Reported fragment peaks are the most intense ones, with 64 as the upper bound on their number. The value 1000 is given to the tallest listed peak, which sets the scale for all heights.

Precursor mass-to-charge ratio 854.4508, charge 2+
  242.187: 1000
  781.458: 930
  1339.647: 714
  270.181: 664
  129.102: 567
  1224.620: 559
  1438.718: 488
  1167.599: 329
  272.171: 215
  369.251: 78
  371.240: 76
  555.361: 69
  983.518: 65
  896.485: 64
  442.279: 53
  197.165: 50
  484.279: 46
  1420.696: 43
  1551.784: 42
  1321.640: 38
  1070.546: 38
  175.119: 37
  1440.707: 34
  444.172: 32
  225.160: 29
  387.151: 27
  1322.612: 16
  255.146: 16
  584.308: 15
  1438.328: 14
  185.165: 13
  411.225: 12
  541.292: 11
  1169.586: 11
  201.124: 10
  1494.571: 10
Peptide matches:
1. (cam)-VLVDGPSSDPELAVPR (favoured)
Neutral mass: 1706.887 Da
Peak assignments: 129.102: a1+; 175.119: y1+; 242.187: a2+; 255.146: y2-NH3+; 270.181: b2+; 272.171: y2+; 369.251: b3+; 371.240: y3+; 387.151: internal-PSSD; 411.225: internal-PELA; 442.279: y4+; 484.279: b4+; 541.292: b5+; 555.361: y5+; 584.308: y11++; 781.458: y7+; 896.485: y8+; 983.518: y9+; 1070.546: y10+; 1167.599: y11+; 1224.620: y12+; 1321.640: y13-H2O+; 1322.612: y13-NH3+; 1339.647: y13+; 1420.696: y14-H2O+; 1438.718: y14+; 1551.784: y15+

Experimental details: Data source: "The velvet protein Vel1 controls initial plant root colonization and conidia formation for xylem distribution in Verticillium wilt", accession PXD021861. Organism(s): Verticillium dahliae JR2. The sample: strain: JR2; material: mycelium; medium: potato dextrose medium; time: 72 h growth; extract: GFP-Trap affinity pull-down. The digest was prepared with trypsin. Spectra from Q Exactive HF. Charge deconvolution was applied to those fragments whose charge was readable.